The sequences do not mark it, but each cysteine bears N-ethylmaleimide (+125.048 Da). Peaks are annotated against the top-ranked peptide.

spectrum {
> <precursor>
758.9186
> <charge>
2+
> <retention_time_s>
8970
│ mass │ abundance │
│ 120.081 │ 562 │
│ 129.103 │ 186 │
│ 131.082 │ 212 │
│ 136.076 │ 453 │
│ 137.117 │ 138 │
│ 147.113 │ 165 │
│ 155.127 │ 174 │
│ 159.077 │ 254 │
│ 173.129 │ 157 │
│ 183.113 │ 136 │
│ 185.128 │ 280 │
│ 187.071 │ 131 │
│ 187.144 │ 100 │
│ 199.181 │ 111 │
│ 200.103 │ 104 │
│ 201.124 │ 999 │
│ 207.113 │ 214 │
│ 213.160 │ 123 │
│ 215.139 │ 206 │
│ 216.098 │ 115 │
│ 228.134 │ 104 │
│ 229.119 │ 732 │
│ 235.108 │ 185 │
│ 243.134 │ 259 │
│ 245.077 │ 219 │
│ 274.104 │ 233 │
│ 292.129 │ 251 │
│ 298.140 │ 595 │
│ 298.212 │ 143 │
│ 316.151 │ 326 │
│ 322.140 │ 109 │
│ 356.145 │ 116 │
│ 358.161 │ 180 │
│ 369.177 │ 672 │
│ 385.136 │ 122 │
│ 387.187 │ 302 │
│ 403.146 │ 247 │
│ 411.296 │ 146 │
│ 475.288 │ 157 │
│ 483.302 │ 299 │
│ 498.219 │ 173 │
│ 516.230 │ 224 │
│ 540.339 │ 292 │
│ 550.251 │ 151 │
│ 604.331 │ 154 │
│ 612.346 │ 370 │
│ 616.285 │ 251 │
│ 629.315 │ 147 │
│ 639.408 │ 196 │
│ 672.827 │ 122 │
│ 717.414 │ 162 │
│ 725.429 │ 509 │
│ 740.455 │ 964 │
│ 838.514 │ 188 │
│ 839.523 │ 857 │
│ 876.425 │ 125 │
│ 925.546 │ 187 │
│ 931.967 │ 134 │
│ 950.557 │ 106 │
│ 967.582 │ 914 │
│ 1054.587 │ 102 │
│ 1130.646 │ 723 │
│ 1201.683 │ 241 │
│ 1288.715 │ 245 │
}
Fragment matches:
131.08 internal SA-CO
136.08 imm. Y
159.08 internal SA
185.13 y(1)+
201.12 a(2)+
207.11 internal AY-CO
215.14 internal EL-CO
228.13 internal QV
229.12 b(2)+
235.11 internal AY
243.13 internal EL
292.13 internal YQ
298.14 b(3)-H2O+
298.21 y(2)+
316.15 b(3)+
322.14 internal SAY
369.18 b(4)-H2O+
387.19 b(4)+
411.30 y(3)+
475.29 y(8)-H2O++
540.34 y(4)+
550.25 b(5)+
639.41 y(5)+
740.46 y(6)+
839.52 y(7)+
950.56 y(8)-NH3+
967.58 y(8)+
1130.65 y(9)+
1201.68 y(10)+
1288.72 y(11)+
Likeliest peptide: DLSAYQVTVELLR[Label:13C(6)15N(4)]
Confidence: high
Lower-ranked matches: none
Formula: C61[13C]6H111N13[15N]4O22
Cleavages seen: 11 of 12
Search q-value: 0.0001
Taxon: Drosophila melanogaster
Neutral mass: 1515.823 Da
Stretches of unproven order: D1-L2

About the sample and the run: The sample is from Drosophila melanogaster. Conditions of this sample: strain: S2R+; material: cells; silac mix: Hakai knockdown (heavy) vs lacZ control knockdown (light), forward. Protein cleavage by trypsin. Recorded with HCD fragmentation (instrument: Q Exactive Plus).